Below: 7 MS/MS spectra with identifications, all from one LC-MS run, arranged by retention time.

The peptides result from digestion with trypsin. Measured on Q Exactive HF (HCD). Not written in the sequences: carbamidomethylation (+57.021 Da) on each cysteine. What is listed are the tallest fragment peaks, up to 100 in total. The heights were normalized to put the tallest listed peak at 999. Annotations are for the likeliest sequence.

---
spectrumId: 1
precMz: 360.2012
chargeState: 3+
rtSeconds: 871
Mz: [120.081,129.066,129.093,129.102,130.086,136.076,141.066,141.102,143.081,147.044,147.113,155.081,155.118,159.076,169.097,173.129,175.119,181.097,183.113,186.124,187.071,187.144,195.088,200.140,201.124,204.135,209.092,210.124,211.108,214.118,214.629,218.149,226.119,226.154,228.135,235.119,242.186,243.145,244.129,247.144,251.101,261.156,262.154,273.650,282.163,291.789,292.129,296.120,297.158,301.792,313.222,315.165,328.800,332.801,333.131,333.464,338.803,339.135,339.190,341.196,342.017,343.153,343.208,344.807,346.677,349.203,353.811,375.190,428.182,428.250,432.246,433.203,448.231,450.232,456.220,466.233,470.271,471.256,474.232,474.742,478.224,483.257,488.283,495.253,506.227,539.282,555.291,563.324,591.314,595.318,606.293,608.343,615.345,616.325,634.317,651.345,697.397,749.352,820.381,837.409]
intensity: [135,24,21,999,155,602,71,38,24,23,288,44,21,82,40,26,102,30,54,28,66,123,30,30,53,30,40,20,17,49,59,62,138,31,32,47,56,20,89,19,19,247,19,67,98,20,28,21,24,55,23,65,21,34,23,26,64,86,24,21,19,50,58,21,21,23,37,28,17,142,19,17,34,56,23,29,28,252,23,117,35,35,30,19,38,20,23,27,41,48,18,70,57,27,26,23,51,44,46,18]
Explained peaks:
y1 +K 147.113
y2 +N 261.156
y4 +QV 488.283
y5 +Y 651.345
y7 +AD 837.409
y8^2 +K 483.257
b2 +LK 242.186
b3 +A 313.222
b4 +D 428.250
b4^2 214.629
b5 +Y 591.314
y1-18 129.102
y1-17 130.086
y2-18 243.145
y2-17 244.129
y4-18 470.271
y4-17 471.256
y5-17 634.317
y6-17 749.352
y7-17 820.381
y8-17^2 474.742
internal KAD 315.165
internal DYQV 506.227
imm Y 136.076
Leading candidate: LKADYQVNK, 0.99
Mass error: -0.1 ppm | Matched intensity: 53% | Precursor neutral mass: 1077.582 Da

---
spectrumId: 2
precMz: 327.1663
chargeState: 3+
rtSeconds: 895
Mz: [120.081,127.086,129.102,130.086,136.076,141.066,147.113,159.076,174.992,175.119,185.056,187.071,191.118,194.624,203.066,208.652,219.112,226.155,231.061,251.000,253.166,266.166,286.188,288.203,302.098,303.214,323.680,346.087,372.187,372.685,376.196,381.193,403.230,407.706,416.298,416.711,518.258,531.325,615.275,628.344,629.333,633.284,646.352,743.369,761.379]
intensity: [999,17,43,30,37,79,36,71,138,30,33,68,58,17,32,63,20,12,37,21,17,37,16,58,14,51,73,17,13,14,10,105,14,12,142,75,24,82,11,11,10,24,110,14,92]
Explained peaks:
y1 +K 147.113
y2 +R 303.214
y3 +I 416.298
y3^2 208.652
y4 +D 531.325
y4^2 266.166
y5 +D 646.352
y5^2 323.680
y6 +D 761.379
y6^2 381.193
y7^2 +A 416.711
b2 +FA 219.112
y1-18 129.102
y1-17 130.086
y2-17 286.188
y5-18 628.344
y6-18 743.369
y6-18^2 372.187
y7-18^2 407.706
a2 191.118
internal AD-28 159.076
internal AD 187.071
internal DD-28 203.066
internal DD 231.061
internal ADD 302.098
internal DDD 346.087
imm F 120.081
Leading candidate: FADDDIRK, 0.99
Mass error: +0.0 ppm | Matched intensity: 80% | Precursor neutral mass: 978.477 Da

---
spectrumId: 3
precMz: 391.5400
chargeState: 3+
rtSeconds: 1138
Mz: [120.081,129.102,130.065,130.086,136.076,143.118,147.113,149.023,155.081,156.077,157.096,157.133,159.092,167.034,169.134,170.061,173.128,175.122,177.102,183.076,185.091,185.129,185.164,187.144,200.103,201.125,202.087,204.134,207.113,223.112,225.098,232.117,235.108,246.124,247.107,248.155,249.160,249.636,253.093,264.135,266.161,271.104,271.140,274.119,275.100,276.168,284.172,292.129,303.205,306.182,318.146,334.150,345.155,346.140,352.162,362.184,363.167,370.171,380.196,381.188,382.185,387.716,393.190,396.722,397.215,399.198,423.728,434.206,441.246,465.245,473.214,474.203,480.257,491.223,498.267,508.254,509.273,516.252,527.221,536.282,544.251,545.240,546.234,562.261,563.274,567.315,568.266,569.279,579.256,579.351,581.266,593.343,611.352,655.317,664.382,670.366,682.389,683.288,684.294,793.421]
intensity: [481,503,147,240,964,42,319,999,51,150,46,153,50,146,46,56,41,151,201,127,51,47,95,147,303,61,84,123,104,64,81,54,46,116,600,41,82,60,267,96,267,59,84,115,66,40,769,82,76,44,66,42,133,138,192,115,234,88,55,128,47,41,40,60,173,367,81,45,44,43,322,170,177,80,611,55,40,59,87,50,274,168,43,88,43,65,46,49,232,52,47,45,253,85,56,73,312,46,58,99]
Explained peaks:
y1 +K 147.113
y2 +H 284.172
y3 +D 399.198
y3^2 200.103
y4 +V 498.267
y4^2 249.636
y5 +L 611.352
y5^2 306.182
y6 +A 682.389
y8^2 +AQ 441.246
b2 +QY 292.129
b3 +A 363.167
b4 +Q 491.223
b5 +A 562.261
y1-18 129.102
y1-17 130.086
y2-18 266.161
y3-18 381.188
y4-18 480.257
y5-18 593.343
y6-18 664.382
y7-17 793.421
y7-18^2 396.722
y7-17^2 397.215
b2-18 274.119
b2-17 275.100
b3-18 345.155
b3-17 346.140
b4-18 473.214
b4-17 474.203
b5-18 544.251
b5-17 545.240
a2 264.135
internal AL-28 157.133
internal AL 185.129
internal YA-28 207.113
internal DH-28 225.098
internal YA 235.108
internal DH 253.093
internal AQA 271.140
internal VDH 352.162
internal YAQA 434.206
internal LVDH 465.245
imm Y 136.076
Leading candidate: QYAQALVDHK, 0.99
Mass error: -0.3 ppm | Matched intensity: 59% | Precursor neutral mass: 1171.598 Da

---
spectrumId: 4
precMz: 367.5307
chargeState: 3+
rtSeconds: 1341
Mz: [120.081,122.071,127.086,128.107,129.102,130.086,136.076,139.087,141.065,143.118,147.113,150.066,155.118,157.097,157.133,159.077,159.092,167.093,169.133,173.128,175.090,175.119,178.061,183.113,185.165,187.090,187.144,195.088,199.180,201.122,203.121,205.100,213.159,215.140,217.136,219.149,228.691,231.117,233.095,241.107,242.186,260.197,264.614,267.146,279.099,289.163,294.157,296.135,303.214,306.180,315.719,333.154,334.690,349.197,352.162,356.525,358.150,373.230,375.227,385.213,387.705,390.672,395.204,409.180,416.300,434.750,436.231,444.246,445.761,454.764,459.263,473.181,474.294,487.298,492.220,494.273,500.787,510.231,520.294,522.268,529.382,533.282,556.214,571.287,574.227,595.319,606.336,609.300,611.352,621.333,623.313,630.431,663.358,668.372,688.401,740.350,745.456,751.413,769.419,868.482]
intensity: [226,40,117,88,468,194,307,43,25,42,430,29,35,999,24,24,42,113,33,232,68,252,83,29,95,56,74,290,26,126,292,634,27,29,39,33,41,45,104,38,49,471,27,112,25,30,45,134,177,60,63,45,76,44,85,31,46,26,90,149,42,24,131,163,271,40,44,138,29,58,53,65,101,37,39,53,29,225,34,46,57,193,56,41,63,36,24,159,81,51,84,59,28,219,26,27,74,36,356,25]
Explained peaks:
y1 +K 147.113
y2 +L 260.197
y3 +D 375.227
y4 +V 474.294
y5 +H 611.352
y5^2 306.180
y6 +G 668.372
y6^2 334.690
y7 +T 769.419
y7^2 385.213
y8 +V 868.482
y8^2 434.750
b2 +TM 233.095
y1-18 129.102
y1-17 130.086
y2-18 242.186
y7-18 751.413
a2 205.100
internal GHV 294.157
internal TGH 296.135
internal HVD 352.162
internal VTGH 395.204
internal GHVD 409.180
Leading candidate: TMVTGHVDLK, 0.99
Mass error: +0.6 ppm | Matched intensity: 38% | Precursor neutral mass: 1099.570 Da

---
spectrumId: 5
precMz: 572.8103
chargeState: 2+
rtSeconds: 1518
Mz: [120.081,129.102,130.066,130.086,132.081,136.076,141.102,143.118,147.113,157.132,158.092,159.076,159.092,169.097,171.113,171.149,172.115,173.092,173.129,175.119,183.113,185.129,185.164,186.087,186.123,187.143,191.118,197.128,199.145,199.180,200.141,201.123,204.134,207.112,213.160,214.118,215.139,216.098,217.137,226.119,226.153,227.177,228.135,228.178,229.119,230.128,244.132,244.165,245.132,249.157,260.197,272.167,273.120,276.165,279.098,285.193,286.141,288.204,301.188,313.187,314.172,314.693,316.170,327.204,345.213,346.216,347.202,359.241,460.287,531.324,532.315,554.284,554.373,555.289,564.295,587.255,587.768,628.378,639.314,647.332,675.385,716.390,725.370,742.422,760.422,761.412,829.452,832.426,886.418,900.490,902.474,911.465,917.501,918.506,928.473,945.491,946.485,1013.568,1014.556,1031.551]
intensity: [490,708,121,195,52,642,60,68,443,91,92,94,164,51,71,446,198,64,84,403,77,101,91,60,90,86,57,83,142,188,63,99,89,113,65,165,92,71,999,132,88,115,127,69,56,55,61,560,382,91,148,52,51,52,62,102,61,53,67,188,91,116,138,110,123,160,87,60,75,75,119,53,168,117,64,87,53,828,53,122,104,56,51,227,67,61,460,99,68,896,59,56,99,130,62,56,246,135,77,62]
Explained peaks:
y1 +R 175.119
y2 +T 276.165
y3 +A 347.202
y4 +I 460.287
y5 +A 531.324
y6 +P 628.378
y6^2 314.693
y7 +N 742.422
y8 +S 829.452
y9 +A 900.490
y10 +L 1013.568
b2 +ML 245.132
b3 +A 316.170
y1-17 158.092
a2 217.137
p-17^2 564.295
internal ASN 273.120
Leading candidate: MLASNPAIATR, 0.99
Mass error: -0.9 ppm | Matched intensity: 33% | Precursor neutral mass: 1143.606 Da

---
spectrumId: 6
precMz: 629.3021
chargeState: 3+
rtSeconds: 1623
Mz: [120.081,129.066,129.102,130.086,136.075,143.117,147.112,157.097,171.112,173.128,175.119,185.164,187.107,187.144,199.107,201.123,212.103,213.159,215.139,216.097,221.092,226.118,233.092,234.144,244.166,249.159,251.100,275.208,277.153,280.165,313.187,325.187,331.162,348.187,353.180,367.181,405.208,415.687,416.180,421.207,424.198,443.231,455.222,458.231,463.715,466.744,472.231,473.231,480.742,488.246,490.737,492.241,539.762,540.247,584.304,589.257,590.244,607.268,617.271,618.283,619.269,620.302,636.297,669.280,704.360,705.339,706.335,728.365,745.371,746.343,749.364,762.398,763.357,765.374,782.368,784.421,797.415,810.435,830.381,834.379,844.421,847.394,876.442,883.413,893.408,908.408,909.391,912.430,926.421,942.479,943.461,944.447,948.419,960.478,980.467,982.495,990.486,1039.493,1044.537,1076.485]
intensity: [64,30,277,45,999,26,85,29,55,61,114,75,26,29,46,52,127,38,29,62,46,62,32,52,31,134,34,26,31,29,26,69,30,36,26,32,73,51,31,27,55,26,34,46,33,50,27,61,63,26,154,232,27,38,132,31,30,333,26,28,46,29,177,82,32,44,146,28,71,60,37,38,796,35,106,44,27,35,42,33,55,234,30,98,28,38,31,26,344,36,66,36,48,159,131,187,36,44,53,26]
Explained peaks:
y1 +K 147.112
y2 +S 234.144
y3 +N 348.187
y4 +G 405.208
y5 +S 492.241
y6 +D 607.268
y7 +V 706.335
y8 +G 763.357
y9 +Y 926.421
y9^2 463.715
b2 +TN 216.097
b4 +KE 473.231
b5 +Y 636.297
b6^2 +P 367.181
b7 +N 847.394
b7^2 424.198
b8 +L 960.478
b8^2 480.742
y1-18 129.102
y1-17 130.086
y3-17 331.162
y6-18 589.257
y6-17 590.244
y9-18 908.408
y9-17 909.391
b4-18 455.222
b5-18 618.283
b5-17 619.269
b7-17^2 415.687
b8-17^2 472.231
internal GV 157.097
internal PN 212.103
internal YG 221.092
internal LY-28 249.159
internal LY 277.153
internal PNL 325.187
internal KEY 421.207
internal YPNL 488.246
imm Y 136.075
Leading candidate: TNKEYPNLYGVDSGNSK, 0.99
Mass error: -0.5 ppm | Matched intensity: 62% | Precursor neutral mass: 1884.884 Da

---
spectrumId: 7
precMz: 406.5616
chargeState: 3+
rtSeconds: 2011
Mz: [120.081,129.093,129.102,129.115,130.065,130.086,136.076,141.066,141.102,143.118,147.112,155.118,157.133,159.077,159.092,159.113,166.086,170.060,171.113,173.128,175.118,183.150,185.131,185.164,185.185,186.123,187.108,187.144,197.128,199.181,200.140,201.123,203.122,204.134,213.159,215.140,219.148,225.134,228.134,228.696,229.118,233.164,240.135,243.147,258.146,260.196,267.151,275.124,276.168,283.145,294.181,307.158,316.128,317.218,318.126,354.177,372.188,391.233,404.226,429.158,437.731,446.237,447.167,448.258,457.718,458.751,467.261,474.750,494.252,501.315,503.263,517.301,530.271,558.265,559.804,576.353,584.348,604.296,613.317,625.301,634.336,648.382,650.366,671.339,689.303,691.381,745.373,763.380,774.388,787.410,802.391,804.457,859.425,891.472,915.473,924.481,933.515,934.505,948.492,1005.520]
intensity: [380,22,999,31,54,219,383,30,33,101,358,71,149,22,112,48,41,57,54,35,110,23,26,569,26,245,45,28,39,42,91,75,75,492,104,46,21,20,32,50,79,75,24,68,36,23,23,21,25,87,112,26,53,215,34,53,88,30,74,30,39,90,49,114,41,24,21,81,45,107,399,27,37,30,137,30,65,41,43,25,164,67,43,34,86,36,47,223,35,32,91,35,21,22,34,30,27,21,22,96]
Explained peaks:
y1 +K 147.112
y2 +G 204.134
y3 +L 317.218
y3^2 159.113
y4 +M 448.258
y5 +W 634.336
y6 +E 763.380
y7 +K 891.472
y7^2 446.237
y8 +G 948.492
y8^2 474.750
y9 +G 1005.520
y9^2 503.263
y10^2 +L 559.804
b2 +VL 213.159
y1-18 129.102
y1-17 130.086
y2-18 186.123
y2-17 187.108
y6-18 745.373
y7-17^2 437.731
y9-18^2 494.252
b5-18^2 219.148
a2 185.164
internal LG-28 143.118
internal LG 171.113
internal LGG 228.134
internal KE-18 240.135
internal GGK 243.147
internal KE 258.146
internal EW 316.128
internal WM 318.126
internal GGKE 372.188
internal EWM-18 429.158
internal EWM 447.167
imm W 159.092
Leading candidate: VLGGKEWMLGK, 0.99
Mass error: -0.7 ppm | Matched intensity: 60% | Precursor neutral mass: 1216.663 Da